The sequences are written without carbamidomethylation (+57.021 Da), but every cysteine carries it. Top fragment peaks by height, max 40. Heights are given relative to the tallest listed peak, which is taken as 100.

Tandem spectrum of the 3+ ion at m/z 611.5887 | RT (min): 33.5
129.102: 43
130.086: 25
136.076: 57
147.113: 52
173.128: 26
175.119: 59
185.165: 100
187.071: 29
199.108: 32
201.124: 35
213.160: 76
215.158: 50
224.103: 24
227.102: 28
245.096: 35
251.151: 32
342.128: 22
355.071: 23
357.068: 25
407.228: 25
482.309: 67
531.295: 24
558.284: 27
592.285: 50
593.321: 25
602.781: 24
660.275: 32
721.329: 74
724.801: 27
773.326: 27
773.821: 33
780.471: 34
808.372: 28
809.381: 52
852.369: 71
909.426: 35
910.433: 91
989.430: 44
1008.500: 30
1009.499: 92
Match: EGTPEDSQHMEGICSR
How sure: very high
Modified residues: only the fixed ones; Formula: C71H113N23O30S2; Bond coverage: 9 of 15; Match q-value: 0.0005; Protein's organism: Mus musculus; Precursor neutral mass: 1831.744 Da; Order taken from the database: E1-G2, D6-Q8, G12-S15
Ion assignments:
y6: 721.329
y7: 852.369
y1: 175.119
y5: 592.285
y8: 989.430
y13^2 13C: 773.821
y11^2: 660.275
b2: 187.071
y13^2: 773.326
y12^2: 724.801
internal PED: 342.128

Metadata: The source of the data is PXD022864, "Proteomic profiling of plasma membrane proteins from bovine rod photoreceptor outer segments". Species in the dataset: Bos taurus and Mus musculus. Recorded for this sample: material: retina serial section; section number: 3. Digestion enzyme: trypsin. MS2 spectra: HCD, acquired on Q Exactive HF.